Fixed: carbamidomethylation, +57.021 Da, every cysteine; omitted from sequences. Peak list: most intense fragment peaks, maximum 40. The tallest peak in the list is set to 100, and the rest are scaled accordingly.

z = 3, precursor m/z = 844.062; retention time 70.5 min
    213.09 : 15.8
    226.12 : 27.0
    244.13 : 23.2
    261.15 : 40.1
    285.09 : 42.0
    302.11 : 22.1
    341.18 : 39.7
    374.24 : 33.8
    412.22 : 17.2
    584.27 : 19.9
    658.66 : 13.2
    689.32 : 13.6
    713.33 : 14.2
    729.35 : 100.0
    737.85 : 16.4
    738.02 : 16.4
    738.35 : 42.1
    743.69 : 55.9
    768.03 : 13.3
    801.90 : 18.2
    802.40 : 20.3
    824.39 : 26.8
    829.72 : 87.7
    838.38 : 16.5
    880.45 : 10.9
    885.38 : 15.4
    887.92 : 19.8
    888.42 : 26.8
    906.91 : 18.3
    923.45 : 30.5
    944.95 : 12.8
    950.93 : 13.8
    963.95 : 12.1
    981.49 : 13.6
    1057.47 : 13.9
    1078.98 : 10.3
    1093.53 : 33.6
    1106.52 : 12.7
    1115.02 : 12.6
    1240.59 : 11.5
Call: [Carbamyl]-WDPDKAGDKPHMQTYEVDLNK
Certainty: 98%
Other possibilities: none
Mods: carbamylation on the N-terminus
Elemental formula: C110H164N30O37S
Calculated monoisotopic mass: 2529.1594 Da
Cleavages seen: 11 of 20
Organism: Homo sapiens
Neutral mass: 2529.164 Da
Ions assigned:
261.15 y(2)+
374.24 y(3)+
880.45 y(7)+
981.49 y(8)+
1240.59 y(10)+
689.32 y(11)++
737.85 y(12)++
801.90 y(13)++
887.92 y(15)++
923.45 y(16)++
1093.53 y(19)++
729.35 y(19)+++
1078.98 b(18)++
244.13 y(2)-NH3+
838.38 parent-NH3+++
341.18 internal-PDK
412.22 internal-PDKA
584.27 internal-PDKAGD
888.42 y(15)++ 13C

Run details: Biological source: Homo sapiens. Conditions of this sample: strain: LoVo. Protein cleavage by trypsin. The spectra were recorded with HCD fragmentation.